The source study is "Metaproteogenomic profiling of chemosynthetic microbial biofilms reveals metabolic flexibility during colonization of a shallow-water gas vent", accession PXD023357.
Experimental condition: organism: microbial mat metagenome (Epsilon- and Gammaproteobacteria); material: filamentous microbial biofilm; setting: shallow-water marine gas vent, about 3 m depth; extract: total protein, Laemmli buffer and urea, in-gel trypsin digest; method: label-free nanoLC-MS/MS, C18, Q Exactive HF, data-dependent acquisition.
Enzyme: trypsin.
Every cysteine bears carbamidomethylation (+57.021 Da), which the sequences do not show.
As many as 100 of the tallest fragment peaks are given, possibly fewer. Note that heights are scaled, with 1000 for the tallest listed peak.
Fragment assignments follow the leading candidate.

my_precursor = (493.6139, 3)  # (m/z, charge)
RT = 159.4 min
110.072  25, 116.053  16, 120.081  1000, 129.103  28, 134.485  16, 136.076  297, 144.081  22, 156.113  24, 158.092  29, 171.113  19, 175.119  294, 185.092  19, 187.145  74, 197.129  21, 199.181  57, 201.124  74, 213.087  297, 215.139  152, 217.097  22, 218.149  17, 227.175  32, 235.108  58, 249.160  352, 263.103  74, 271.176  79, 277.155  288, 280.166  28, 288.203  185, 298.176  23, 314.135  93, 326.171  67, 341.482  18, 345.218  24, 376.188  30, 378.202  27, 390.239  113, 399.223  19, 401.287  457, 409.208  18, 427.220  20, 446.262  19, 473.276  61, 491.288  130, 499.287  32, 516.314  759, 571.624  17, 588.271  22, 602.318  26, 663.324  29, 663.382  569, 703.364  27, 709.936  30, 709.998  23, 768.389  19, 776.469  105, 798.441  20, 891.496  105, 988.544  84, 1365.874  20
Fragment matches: 175.119: y1, 288.203: y2, 401.287: y3, 516.314: y4, 663.382: y5, 776.469: y6, 891.496: y7, 988.544: y8, 277.155: b2, 390.239: b3, 491.288: b4, 703.364: b6, 158.092: y1-NH3, 271.176: y2-NH3, 499.287: y4-NH3, 473.276: b4-H2O, 798.441: b7-H2O, 249.160: a2, 185.092: int PD-CO, 187.145: int LT-CO, 197.129: int LT-H2O, 199.181: int IL-CO, 213.087: int PD, 215.139: int LT, 227.175: int IL, 235.108: int FD-CO, 263.103: int FD, 314.135: int TPD, 326.171: int PDI, 376.188: int DIF, 427.220: int LTPD, 588.271: int PDIFD, 120.081: immonium F, 136.076: immonium Y
Rank 1: YILTPDIFDILR
Confidence: 98%
Modifications: none; Formula: C71H111N15O19; Precursor mass error: +1.2 ppm; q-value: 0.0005; Measured neutral mass: 1477.820 Da; Order taken from the database: Y1-I2